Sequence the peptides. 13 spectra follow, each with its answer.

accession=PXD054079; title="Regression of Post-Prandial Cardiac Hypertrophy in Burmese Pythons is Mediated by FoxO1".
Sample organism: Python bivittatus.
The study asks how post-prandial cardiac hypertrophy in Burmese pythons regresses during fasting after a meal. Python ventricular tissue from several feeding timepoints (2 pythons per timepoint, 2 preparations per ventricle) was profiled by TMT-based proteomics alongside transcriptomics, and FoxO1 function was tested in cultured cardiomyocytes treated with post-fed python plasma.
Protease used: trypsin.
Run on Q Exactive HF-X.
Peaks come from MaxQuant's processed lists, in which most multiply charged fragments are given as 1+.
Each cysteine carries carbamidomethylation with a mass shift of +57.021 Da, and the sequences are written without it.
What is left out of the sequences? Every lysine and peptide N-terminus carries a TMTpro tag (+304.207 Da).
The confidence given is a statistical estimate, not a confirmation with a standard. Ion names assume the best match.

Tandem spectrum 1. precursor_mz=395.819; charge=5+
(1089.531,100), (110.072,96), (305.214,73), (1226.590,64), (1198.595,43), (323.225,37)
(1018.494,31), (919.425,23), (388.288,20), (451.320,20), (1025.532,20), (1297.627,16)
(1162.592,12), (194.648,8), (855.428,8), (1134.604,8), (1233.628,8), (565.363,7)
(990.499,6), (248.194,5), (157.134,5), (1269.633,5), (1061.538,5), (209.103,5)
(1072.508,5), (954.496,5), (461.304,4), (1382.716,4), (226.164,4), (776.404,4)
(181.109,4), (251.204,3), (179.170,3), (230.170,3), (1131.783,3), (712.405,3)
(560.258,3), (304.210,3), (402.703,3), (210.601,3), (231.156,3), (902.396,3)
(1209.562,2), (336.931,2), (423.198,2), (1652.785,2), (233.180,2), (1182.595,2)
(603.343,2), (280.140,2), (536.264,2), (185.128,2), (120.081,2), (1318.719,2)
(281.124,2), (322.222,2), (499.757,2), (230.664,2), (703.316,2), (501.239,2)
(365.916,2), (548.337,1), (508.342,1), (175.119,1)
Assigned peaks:
451.320	y1 +K
226.164	y1++
565.363	y2 +N
402.703	b4++
919.425	b5 +D
1018.494	b6 +V
1089.531	b7 +A
1226.590	b8 +H
1297.627	b9 +A
548.337	y2-NH3
603.343	b3-CH4SO
855.428	b5-CH4SO
902.396	b5-NH3
954.496	b6-CH4SO
501.239	b6-NH3++
1025.532	b7-CH4SO
1072.508	b7-NH3
536.264	b7-H2O++
1162.592	b8-CH4SO
1209.562	b8-NH3
1233.628	b9-CH4SO
990.499	a6
1061.538	a7
1198.595	a8
1269.633	a9
157.134	internal-AI-CO
181.109	internal-AH-CO
185.128	internal-AI
209.103	internal-AH
280.140	internal-AHA
423.198	internal-HDVA
110.072	imm(H)
305.214	cleaved tag
Assignment: M[Oxidation]TNHDVAHAINK
ID confidence: firm, 99%
Theoretical neutral mass: 1974.0602 Da
Explained intensity: 80%
Protein's organism: Python bivittatus

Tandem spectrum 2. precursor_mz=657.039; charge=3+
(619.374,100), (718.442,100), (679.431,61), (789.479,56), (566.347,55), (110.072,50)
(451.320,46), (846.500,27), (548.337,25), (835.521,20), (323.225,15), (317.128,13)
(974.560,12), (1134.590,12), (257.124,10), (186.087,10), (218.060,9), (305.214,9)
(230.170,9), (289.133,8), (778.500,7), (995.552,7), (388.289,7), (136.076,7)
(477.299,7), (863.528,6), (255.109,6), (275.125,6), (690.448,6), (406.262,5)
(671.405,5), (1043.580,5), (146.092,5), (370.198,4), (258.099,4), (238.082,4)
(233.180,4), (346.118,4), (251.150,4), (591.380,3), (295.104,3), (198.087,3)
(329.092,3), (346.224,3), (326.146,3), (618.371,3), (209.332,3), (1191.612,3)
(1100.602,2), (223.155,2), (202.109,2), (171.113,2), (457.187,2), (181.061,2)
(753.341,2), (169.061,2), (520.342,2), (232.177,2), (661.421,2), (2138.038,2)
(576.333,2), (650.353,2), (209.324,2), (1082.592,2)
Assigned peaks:
451.320	y1 +K
566.347	y2 +D
679.431	y3 +L
778.500	y4 +V
835.521	y5 +G
995.552	y6 +C
406.262	b1 +T
477.299	b2 +A
548.337	b3 +A
619.374	b4 +A
718.442	b5 +V
789.479	b6 +A
846.500	b7 +G
974.560	b8 +Q
1134.590	b9 +C
1191.612	b10 +G
661.421	y3-H2O
520.342	a3
591.380	a4
690.448	a5
171.113	internal-AV
186.087	internal-GQ
218.060	internal-CG
257.124	internal-AGQ
317.128	internal-CGV
346.118	internal-GQC
305.214	cleaved tag
Assignment: TAAAVAGQCGVLDK
ID confidence: firm, 99%
Theoretical neutral mass: 1968.0959 Da
Explained intensity: 76%
Protein's organism: Python bivittatus

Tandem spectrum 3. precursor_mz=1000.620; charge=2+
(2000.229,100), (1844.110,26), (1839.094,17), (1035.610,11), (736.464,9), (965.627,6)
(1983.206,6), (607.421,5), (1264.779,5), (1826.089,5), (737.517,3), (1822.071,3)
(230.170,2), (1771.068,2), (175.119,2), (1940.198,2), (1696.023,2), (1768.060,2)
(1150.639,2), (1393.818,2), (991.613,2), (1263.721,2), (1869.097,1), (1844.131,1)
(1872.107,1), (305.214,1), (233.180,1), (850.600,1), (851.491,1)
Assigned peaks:
175.119	y1 +R
607.421	y2 +K
736.464	y3 +E
851.491	y4 +D
1035.610	y6 +AL
1150.639	y7 +D
1263.721	y8 +I
737.517	b1 +K
850.600	b2 +I
965.627	b3 +D
1264.779	b6 +ALD
1393.818	b7 +E
991.613	parent-H2O++
2000.229	parent
305.214	cleaved tag
Assignment: KIDALDEKR
ID confidence: firm, 99%
Theoretical neutral mass: 1999.2248 Da
Explained intensity: 68%
Protein's organism: Python bivittatus

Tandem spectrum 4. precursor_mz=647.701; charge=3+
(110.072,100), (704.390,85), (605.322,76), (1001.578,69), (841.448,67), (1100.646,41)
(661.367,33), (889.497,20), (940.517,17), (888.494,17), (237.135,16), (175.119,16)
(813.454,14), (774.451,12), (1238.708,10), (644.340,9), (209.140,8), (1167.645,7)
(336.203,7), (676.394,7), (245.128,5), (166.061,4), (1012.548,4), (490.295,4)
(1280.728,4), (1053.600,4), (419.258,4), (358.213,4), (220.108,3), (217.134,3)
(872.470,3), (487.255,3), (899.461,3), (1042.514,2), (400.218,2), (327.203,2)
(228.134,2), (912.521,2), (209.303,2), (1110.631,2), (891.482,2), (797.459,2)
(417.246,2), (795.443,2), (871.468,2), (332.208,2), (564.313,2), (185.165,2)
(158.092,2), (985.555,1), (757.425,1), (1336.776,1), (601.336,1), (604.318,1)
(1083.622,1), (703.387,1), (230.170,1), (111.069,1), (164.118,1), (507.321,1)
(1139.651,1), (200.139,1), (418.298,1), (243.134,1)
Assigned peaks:
175.119	y1 +R
417.246	y3 +LE
564.313	y4 +F
661.367	y5 +P
774.451	y6 +L
888.494	y7 +N
1001.578	y8 +I
1100.646	y9 +V
1336.776	y11 +VH
419.258	b1 +N
490.295	b2 +A
605.322	b3 +D
704.390	b4 +V
841.448	b5 +H
940.517	b6 +V
1053.600	b7 +I
1167.645	b8 +N
1280.728	b9 +L
158.092	y1-NH3
400.218	y3-NH3
644.340	y5-NH3
757.425	y6-NH3
871.468	y7-NH3
1083.622	y9-NH3
676.394	a4
813.454	a5
912.521	a6
1139.651	a8
200.139	internal-IN-CO
209.140	internal-VH-CO
217.134	internal-PF-CO
228.134	internal-IN
237.135	internal-VH
243.134	internal-LE
245.128	internal-PF
327.203	internal-VIN
336.203	internal-VHV
358.213	internal-LPF
487.255	internal-PFLE
110.072	imm(H)
Assignment: NADVHVINLPFLER
ID confidence: firm, 99%
Theoretical neutral mass: 1940.0804 Da
Explained intensity: 90%
Protein's organism: Python bivittatus

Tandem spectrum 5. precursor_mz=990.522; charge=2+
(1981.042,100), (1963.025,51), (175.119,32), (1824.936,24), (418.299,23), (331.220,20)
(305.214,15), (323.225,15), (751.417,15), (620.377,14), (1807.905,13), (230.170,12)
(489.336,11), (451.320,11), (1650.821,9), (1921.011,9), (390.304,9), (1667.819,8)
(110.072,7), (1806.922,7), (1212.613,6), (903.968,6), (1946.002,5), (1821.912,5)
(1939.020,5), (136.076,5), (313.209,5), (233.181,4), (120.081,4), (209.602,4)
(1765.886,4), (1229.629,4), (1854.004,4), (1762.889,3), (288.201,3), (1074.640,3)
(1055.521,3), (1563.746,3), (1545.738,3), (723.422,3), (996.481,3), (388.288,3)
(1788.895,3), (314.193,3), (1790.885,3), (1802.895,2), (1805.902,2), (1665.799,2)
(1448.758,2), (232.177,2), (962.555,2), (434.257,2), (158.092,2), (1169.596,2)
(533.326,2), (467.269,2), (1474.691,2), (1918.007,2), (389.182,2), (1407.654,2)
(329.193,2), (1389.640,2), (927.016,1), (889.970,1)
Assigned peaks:
175.119	y1 +R
331.220	y2 +R
1229.629	y10
418.299	b1 +I
489.336	b2 +A
620.377	b3 +M
751.417	b4 +M
1074.640	b7 +PLL
158.092	y1-NH3
313.209	y2-H2O
314.193	y2-NH3
1212.613	y10-NH3
1474.691	y12-NH3
1788.895	b13-NH3
390.304	a1
723.422	a4
305.214	cleaved tag
Assignment: IAMMPLLMAEEDRR
ID confidence: firm, 99%
Theoretical neutral mass: 1979.0327 Da
Explained intensity: 31%
Protein's organism: Python bivittatus

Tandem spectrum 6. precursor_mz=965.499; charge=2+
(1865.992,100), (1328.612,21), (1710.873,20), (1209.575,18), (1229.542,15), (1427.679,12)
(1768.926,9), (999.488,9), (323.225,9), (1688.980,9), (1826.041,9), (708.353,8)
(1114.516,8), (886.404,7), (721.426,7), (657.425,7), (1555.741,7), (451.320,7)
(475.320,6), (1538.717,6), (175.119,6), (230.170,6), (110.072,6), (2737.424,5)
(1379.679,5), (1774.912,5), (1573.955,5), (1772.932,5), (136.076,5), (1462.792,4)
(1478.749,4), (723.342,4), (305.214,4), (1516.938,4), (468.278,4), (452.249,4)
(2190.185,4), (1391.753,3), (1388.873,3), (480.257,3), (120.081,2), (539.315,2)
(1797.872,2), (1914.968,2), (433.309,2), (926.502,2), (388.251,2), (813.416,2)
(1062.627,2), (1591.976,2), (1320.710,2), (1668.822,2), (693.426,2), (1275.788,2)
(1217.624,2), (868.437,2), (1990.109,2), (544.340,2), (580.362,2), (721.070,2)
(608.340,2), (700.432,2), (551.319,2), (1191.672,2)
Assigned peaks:
175.119	y1 +R
708.353	y6
1209.575	y11
1379.679	y13 +GI
1478.749	y14 +V
452.249	b1 +M[Oxidation]
551.319	b2 +V
608.340	b3 +G
721.426	b4 +I
544.340	b3-CH4SO
657.425	b4-CH4SO
693.426	a4
120.081	imm(F)
305.214	cleaved tag
Assignment: M[Oxidation]VGIPAAFDMMLTGR
ID confidence: good, 90%
Theoretical neutral mass: 1928.9847 Da
Explained intensity: 17%
Protein's organism: Python bivittatus

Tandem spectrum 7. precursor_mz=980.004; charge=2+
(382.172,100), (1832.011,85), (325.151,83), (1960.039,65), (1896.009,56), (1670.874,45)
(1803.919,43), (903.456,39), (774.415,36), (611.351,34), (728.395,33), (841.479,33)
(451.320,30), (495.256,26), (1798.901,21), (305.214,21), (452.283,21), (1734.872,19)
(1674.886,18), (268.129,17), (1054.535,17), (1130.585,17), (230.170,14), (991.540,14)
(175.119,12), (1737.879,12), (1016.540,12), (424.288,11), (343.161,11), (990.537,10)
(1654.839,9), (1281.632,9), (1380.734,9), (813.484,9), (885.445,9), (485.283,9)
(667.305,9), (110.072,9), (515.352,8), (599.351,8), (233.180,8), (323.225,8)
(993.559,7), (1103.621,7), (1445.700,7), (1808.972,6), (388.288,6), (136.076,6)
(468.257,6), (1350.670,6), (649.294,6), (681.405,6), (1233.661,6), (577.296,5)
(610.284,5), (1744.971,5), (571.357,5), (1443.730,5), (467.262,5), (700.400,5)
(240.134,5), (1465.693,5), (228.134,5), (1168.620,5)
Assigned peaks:
175.119	y1 +R
485.283	y4 +PNV
452.283	b1 +F
599.351	b2 +F
728.395	b3 +E
841.479	b4 +I
468.257	y4-NH3
681.405	y6-CH4SO
1054.535	y9-CH4SO
1443.730	y12-CH4SO
424.288	a1
571.357	a2
700.400	a3
813.484	a4
305.214	cleaved tag
Assignment: FFEIPM[Oxidation]EM[Oxidation]LPNVR
ID confidence: good, 90%
Theoretical neutral mass: 1957.9966 Da
Explained intensity: 17%
Protein's organism: Python bivittatus

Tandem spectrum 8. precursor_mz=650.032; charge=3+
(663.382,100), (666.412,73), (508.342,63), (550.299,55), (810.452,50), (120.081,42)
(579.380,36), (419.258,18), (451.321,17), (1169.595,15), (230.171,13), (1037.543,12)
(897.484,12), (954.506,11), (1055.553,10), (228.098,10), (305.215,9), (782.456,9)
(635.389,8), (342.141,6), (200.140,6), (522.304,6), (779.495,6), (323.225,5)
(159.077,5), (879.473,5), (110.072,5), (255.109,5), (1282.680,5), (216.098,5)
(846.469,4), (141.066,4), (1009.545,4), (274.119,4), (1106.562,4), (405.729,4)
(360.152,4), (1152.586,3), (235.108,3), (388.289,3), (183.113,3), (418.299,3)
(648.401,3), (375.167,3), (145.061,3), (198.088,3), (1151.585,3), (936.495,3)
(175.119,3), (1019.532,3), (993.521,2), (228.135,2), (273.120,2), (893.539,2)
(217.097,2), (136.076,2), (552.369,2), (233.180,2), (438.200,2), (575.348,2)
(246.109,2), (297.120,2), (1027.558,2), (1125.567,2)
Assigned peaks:
451.321	y1 +K
508.342	y2 +G
579.380	y3 +A
666.412	y4 +S
779.495	y5 +I
893.539	y6 +N
419.258	b1 +N
550.299	b2 +M
663.382	b3 +L
810.452	b4 +F
897.484	b5 +S
954.506	b6 +G
1055.553	b7 +T
1169.595	b8 +N
1282.680	b9 +I
648.401	y4-H2O
879.473	b5-H2O
936.495	b6-H2O
1037.543	b7-H2O
1151.585	b8-H2O
522.304	a2
635.389	a3
782.456	a4
1027.558	a7
141.066	internal-GT-H2O
145.061	internal-SG
159.077	internal-GT
198.088	internal-TN-H2O
200.140	internal-NI-CO
216.098	internal-TN
217.097	internal-FS-H2O
228.098	internal-SGT-H2O
228.135	internal-NI
235.108	internal-FS
246.109	internal-SGT
255.109	internal-GTN-H2O
273.120	internal-GTN
360.152	internal-SGTN
120.081	imm(F)
305.215	cleaved tag
1152.586	b8-H2O iso1
Assignment: NMLFSGTNISAGK
ID confidence: firm, 99%
Theoretical neutral mass: 1947.0745 Da
Explained intensity: 88%
Protein's organism: Python bivittatus

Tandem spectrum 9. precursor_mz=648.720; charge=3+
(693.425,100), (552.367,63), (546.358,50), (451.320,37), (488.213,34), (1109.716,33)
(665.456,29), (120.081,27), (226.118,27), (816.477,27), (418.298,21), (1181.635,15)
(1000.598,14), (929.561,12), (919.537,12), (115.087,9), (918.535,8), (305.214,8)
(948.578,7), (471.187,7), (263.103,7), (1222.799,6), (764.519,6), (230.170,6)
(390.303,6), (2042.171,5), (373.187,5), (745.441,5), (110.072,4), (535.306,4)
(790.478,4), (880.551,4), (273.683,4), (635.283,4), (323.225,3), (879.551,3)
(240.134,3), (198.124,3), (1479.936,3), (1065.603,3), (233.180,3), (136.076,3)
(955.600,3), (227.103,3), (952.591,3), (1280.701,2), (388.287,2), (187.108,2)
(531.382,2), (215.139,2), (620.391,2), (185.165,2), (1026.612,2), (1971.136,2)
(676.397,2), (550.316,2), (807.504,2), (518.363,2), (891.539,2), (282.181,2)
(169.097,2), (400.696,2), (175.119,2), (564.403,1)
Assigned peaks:
451.320	y1 +K
552.367	y2 +T
665.456	y3 +I
764.519	y4 +V
879.551	y5 +D
1026.612	y6 +F
418.298	b1 +I
546.358	b2 +Q
693.425	b3 +F
790.478	b4 +P
918.535	b5 +Q
1065.603	b6 +F
676.397	b3-NH3
390.303	a1
518.363	a2
198.124	internal-PQ-CO
215.139	internal-IT
226.118	internal-PQ
263.103	internal-FD
373.187	internal-QFP
488.213	internal-PQFD
120.081	imm(F)
305.214	cleaved tag
Assignment: IQFPQFDVITK
ID confidence: firm, 99%
Theoretical neutral mass: 1943.1377 Da
Explained intensity: 66%
Protein's organism: Python bivittatus

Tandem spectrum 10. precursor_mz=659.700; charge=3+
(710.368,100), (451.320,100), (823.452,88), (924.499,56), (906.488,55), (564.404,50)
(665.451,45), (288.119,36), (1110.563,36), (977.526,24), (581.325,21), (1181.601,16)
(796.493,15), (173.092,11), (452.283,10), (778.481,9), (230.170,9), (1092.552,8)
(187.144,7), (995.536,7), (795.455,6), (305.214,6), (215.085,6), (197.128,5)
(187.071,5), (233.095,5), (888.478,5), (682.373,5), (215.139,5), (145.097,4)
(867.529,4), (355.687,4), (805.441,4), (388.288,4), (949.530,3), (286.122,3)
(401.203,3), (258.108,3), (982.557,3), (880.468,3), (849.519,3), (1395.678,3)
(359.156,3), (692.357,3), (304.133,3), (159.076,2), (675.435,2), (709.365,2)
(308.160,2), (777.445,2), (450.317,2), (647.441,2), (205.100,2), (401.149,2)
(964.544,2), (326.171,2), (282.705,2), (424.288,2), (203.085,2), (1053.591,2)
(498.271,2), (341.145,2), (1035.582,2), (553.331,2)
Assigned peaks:
451.320	y1 +K
564.404	y2 +L
282.705	y2++
665.451	y3 +T
796.493	y4 +M
867.529	y5 +A
982.557	y6 +D
1053.591	y7 +A
452.283	b1 +F
581.325	b2 +E
710.368	b3 +E
823.452	b4 +I
924.499	b5 +T
995.536	b6 +A
1110.563	b7 +D
1181.601	b8 +A
647.441	y3-H2O
778.481	y4-H2O
849.519	y5-H2O
964.544	y6-H2O
1035.582	y7-H2O
692.357	b3-H2O
805.441	b4-H2O
906.488	b5-H2O
977.526	b6-H2O
1092.552	b7-H2O
1395.678	b10-H2O
424.288	a1
553.331	a2
682.373	a3
795.455	a4
145.097	internal-TA-CO
159.076	internal-AD-CO
173.092	internal-TA
187.071	internal-AD
187.144	internal-IT-CO
197.128	internal-IT-H2O
203.085	internal-AM
205.100	internal-MT-CO
215.085	internal-MT-H2O
215.139	internal-IT
233.095	internal-MT
258.108	internal-ADA
286.122	internal-AMT-H2O
288.119	internal-TAD
304.133	internal-AMT
359.156	internal-TADA
401.203	internal-ITAD
305.214	cleaved tag
Assignment: FEEITADAMTLK
ID confidence: firm, 99%
Theoretical neutral mass: 1976.0786 Da
Explained intensity: 95%
Protein's organism: Python bivittatus

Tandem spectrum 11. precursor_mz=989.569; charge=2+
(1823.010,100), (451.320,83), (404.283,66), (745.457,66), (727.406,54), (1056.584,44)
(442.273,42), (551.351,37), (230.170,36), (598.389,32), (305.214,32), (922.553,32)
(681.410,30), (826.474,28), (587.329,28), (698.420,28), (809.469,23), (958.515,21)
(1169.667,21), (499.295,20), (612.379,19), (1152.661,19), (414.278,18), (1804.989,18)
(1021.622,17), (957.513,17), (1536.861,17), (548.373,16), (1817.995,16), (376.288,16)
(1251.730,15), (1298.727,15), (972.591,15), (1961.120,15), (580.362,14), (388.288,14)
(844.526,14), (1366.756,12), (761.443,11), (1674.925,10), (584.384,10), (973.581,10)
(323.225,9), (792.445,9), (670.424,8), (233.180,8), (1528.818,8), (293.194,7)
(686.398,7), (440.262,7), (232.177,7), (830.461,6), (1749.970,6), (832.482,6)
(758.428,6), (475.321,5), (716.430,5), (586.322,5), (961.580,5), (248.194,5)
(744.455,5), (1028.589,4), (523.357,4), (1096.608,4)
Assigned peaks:
451.320	y1 +K
580.362	y2 +E
681.410	y3 +T
809.469	y4 +Q
922.553	y5 +L
1021.622	y6 +V
1152.661	y7 +M
1251.730	y8 +V
1366.756	y9 +D
1536.861	y11 +GI
442.273	b1 +H
499.295	b2 +G
612.379	b3 +I
727.406	b4 +D
826.474	b5 +V
957.513	b6 +M
1056.584	b7 +V
1169.667	b8 +L
792.445	y4-NH3
414.278	a1
584.384	a3
1028.589	a7
305.214	cleaved tag
Assignment: HGIDVMVLQTEK
ID confidence: firm, 99%
Theoretical neutral mass: 1977.1214 Da
Explained intensity: 45%
Protein's organism: Python bivittatus

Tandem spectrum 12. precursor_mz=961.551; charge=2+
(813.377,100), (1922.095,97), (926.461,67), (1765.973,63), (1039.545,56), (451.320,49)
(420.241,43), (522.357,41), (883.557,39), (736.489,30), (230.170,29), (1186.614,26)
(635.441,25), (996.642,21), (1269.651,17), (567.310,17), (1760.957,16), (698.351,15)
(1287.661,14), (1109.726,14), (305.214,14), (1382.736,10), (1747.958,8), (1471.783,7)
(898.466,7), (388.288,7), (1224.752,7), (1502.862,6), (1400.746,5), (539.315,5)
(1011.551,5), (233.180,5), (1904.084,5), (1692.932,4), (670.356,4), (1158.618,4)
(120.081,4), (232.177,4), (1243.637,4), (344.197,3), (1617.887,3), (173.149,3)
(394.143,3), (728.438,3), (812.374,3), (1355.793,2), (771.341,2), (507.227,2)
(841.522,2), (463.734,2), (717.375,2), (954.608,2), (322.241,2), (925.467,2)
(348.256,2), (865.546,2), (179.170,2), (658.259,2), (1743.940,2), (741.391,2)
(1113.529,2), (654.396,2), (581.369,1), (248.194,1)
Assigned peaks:
451.320	y1 +K
522.357	y2 +A
635.441	y3 +L
736.489	y4 +T
883.557	y5 +F
996.642	y6 +I
1109.726	y7 +I
1224.752	y8 +D
1355.793	y9 +M
1502.862	y10 +F
420.241	b1 +D
567.310	b2 +F
698.351	b3 +M
813.377	b4 +D
926.461	b5 +I
1039.545	b6 +I
1186.614	b7 +F
1287.661	b8 +T
1400.746	b9 +L
1471.783	b10 +A
865.546	y5-H2O
1269.651	b8-H2O
1382.736	b9-H2O
539.315	a2
670.356	a3
898.466	a5
1011.551	a6
1158.618	a7
1922.095	parent
394.143	internal-FMD
507.227	internal-FMDI
120.081	imm(F)
305.214	cleaved tag
Assignment: DFMDIIFTLAK
ID confidence: firm, 99%
Theoretical neutral mass: 1921.0880 Da
Explained intensity: 80%
Protein's organism: Python bivittatus

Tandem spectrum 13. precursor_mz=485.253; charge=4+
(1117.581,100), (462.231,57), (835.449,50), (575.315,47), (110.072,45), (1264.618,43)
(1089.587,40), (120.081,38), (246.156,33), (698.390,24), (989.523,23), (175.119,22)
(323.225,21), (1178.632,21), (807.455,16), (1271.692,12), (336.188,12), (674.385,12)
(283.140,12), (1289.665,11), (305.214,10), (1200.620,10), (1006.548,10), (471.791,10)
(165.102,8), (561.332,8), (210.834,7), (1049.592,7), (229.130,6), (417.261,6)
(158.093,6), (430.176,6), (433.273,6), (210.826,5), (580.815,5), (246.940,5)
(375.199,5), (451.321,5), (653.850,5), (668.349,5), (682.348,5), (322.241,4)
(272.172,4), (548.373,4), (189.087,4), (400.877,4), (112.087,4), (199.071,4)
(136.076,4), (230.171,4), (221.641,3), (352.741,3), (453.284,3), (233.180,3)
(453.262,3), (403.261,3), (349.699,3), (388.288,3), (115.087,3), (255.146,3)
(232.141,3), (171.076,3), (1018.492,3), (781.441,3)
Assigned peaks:
175.119	y1 +R
246.156	y2 +A
375.199	y3 +E
462.231	y4 +S
575.315	y5 +L
674.385	y6 +V
433.273	b1 +Q
561.332	b2 +Q
698.390	b3 +H
349.699	b3++
835.449	b4 +H
989.523	b6 +PG
1117.581	b7 +Q
1264.618	b8 +M[Oxidation]
682.348	b9++ +V
158.093	y1-NH3
229.130	y2-NH3
1200.620	b8-CH4SO
807.455	a4
1089.587	a7
283.140	internal-PGQ
430.176	internal-PGQM[Oxidation]
110.072	imm(H)
112.087	imm(R-NH3)
305.214	cleaved tag
Assignment: QQHHPGQM[Oxidation]VLSEAR
ID confidence: firm, 99%
Theoretical neutral mass: 1936.9862 Da
Explained intensity: 69%
Protein's organism: Python bivittatus